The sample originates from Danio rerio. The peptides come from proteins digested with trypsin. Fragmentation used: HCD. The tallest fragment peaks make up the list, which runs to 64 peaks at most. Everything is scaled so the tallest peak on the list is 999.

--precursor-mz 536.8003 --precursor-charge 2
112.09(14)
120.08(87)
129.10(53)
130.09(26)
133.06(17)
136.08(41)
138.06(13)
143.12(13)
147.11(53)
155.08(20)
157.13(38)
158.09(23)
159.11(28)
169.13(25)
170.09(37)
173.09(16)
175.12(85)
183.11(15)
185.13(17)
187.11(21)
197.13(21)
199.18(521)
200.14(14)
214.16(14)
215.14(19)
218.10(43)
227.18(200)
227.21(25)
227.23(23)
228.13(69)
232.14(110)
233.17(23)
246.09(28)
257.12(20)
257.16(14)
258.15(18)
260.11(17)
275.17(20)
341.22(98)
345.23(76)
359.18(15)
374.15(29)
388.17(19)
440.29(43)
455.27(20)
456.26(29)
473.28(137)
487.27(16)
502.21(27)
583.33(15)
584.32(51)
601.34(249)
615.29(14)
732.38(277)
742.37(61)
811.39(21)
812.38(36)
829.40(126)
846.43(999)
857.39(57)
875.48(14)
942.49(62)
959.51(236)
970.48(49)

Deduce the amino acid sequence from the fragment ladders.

For precursor m/z 536.8003 and charge 2+: neutral mass 1071.586 Da.

Here is the y series, read from the C-terminus and starting from water plus a proton (19.018):
y1 175.12: +156.10 = R
y2 232.14: +57.02 = G
y3 345.23: +113.09 = L/I
y4 473.28: +128.05 = Q
y5 601.34: +128.06 = Q
y6 732.38: +131.04 = M
y7 846.43: +114.05 = N
y8 959.51: +113.08 = L/I
From the end of the y ladder to the whole peptide (MH+): 113.08 = L/I

b series (read from the N-terminus; start 1.007, a proton):
b2 227.18: +226.17 = a gap consistent with L/I + L/I
b3 341.22: +114.04 = N

The matched peptide reads ILNMQQIGR and has a calculated mass of 1071.586 Da. These steps cannot tell L from I.

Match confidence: 99%
Assignments: 112.09 = immonium R-NH3, 158.09 = y(1)-NH3, 175.12 = y(1), 199.18 = a(2), 200.14 = int. LN-CO, 218.10 = int. NM-CO, 227.18 = b(2), 228.13 = int. LN, 232.14 = y(2), 246.09 = int. NM, 257.12 = int. QQ, 260.11 = int. MQ, 341.22 = b(3), 345.23 = y(3), 359.18 = int. LNM, 374.15 = int. NMQ, 388.17 = int. MQQ, 455.27 = y(4)-H2O, 456.26 = y(4)-NH3, 473.28 = y(4), 502.21 = int. NMQQ, 584.32 = y(5)-NH3, 601.34 = y(5), 732.38 = y(6), 829.40 = y(7)-NH3, 846.43 = y(7), 942.49 = y(8)-NH3, 959.51 = y(8)